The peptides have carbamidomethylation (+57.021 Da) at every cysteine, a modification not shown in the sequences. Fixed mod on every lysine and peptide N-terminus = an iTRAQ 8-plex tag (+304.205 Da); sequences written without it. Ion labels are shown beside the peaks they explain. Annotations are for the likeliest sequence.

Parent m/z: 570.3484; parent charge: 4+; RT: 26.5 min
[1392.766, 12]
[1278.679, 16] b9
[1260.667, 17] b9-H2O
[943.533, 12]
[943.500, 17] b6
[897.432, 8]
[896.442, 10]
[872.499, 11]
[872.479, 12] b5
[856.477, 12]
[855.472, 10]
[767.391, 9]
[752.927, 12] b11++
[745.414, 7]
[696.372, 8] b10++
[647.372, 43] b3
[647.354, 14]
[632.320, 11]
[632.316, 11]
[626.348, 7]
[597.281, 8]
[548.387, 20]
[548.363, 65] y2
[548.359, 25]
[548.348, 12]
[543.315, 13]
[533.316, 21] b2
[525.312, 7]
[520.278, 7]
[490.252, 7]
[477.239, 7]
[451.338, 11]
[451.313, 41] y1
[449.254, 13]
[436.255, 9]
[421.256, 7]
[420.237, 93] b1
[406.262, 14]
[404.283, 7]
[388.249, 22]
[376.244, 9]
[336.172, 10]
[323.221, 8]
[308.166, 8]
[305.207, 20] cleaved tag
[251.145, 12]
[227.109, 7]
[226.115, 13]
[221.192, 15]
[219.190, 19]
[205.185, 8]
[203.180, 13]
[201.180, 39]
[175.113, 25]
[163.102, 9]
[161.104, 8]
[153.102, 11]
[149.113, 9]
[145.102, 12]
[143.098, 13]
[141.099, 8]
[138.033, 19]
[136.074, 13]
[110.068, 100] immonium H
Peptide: DINPQAPTHILIIPK
Certainty: 0.99
Also possible: none
Modified residues: only the fixed ones
Formula: C91[13C]14H176N26[15N]2O27
Monoisotopic mass: 2277.3670 Da
Mass error: -1.1 ppm
Matched intensity: 43%
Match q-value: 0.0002
Measured neutral mass: 2277.364 Da
Residues the ladder does not order: P4-Q5, P7-H9

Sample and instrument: Taxon: Arachis hypogaea. Sample conditions: run type: fraction series; material: shell; extract: high-pH reversed-phase peptide fraction; itraq channels: mixed treatment conditions. The protease used was trypsin. The instrument was TripleTOF 5600.